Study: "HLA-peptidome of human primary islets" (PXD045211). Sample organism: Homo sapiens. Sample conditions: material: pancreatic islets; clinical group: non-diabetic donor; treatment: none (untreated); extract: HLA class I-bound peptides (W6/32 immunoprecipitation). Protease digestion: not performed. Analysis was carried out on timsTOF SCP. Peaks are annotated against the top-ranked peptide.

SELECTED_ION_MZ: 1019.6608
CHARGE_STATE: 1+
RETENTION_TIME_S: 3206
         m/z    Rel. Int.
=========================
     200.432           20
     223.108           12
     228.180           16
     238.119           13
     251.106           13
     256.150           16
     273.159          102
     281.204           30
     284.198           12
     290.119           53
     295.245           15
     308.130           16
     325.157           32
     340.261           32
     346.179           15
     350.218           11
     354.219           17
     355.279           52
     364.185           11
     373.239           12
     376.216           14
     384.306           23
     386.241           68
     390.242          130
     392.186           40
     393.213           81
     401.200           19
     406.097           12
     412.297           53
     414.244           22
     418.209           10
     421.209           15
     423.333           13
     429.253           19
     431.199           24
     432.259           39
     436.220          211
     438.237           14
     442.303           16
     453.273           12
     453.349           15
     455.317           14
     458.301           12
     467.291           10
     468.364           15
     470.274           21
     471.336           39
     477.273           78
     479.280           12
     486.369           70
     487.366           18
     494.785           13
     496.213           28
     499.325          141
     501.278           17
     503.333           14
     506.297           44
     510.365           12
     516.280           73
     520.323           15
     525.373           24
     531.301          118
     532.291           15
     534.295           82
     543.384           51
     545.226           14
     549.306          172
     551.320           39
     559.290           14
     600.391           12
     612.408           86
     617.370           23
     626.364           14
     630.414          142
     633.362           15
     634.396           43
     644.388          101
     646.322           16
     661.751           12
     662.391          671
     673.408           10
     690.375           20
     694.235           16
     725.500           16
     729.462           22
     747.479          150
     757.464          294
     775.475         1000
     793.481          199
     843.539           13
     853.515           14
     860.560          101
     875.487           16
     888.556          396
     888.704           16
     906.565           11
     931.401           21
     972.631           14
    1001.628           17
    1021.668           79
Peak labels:
- y(4), 486.37
- y(5), 543.38
- y(6), 630.41
- y(7), 793.48
- y(8), 906.57
- b(3), 390.24
- b(4), 477.27
- b(5), 534.30
- b(6), 662.39
- b(7), 775.48
- b(8), 888.56
- y(3)-18, 340.26
- y(4)-18, 468.36
- y(6)-18, 612.41
- b(5)-18, 516.28
- b(6)-18, 644.39
- b(7)-18, 757.46
- a(5), 506.30
- a(6), 634.40
- a(7), 747.48
- a(8), 860.56
- precursor-18, 1001.63
- int YS-28, 223.11
- int YS, 251.11
- int SGK, 273.16
- int YSG-18, 290.12
- int YSG, 308.13
- int IYS-18, 346.18
- int IYS, 364.19
- int SGKL, 386.24
- int GKLL, 412.30
- int IYSG, 421.21
- int YSGK, 436.22
- y(4) isotope, 487.37
Putative IDs:
1. LIYSGKLLL, confident
PTMs: none | Formula: C50H86N10O12 | Mass error: +10.6 ppm | Share of listed intensity explained: 72% | Bonds covered: 8 of 8 | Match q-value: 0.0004 | Precursor neutral mass: 1018.654 Da | Order not fixed by the main ion series: none